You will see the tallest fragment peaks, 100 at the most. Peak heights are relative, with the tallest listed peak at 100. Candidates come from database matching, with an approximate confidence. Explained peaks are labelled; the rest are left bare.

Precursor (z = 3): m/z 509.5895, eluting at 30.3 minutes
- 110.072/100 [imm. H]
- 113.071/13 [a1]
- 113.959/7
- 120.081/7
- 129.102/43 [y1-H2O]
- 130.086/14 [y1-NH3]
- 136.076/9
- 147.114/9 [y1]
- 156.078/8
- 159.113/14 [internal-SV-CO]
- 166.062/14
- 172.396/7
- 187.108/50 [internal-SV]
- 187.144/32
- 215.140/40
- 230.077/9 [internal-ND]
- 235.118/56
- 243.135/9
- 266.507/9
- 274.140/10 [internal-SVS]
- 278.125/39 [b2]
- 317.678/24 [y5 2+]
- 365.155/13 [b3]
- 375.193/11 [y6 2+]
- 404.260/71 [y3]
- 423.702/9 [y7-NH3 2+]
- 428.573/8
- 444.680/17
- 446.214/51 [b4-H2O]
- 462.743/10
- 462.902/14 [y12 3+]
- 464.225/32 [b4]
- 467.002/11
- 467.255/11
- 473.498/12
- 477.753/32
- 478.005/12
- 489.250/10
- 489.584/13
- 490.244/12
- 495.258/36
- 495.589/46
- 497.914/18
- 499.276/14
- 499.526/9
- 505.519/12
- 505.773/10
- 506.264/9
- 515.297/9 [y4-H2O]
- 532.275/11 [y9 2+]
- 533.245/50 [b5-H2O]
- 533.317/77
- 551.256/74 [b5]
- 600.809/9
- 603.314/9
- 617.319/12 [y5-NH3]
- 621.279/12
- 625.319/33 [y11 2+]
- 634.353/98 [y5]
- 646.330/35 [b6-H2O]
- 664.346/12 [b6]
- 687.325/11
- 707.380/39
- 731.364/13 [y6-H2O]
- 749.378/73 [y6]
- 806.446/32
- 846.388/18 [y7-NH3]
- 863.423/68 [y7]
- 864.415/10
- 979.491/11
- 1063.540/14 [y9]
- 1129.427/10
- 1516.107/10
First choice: [Carbamyl]-PHSVSLNDTETRK, very high
Formula: C62H103N21O24
Monoisotopic mass: 1525.7485 Da
Precursor mass error: -1.2 ppm
Organism: Homo sapiens
Order not shown by the fragments: T9-E10, T11-R12

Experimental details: The material is from Homo sapiens. Recorded for this sample: strain: U2OS; extract: His10-SUMO-2 conjugate purification (denaturing). For digestion, trypsin was used. The fragmentation method was HCD.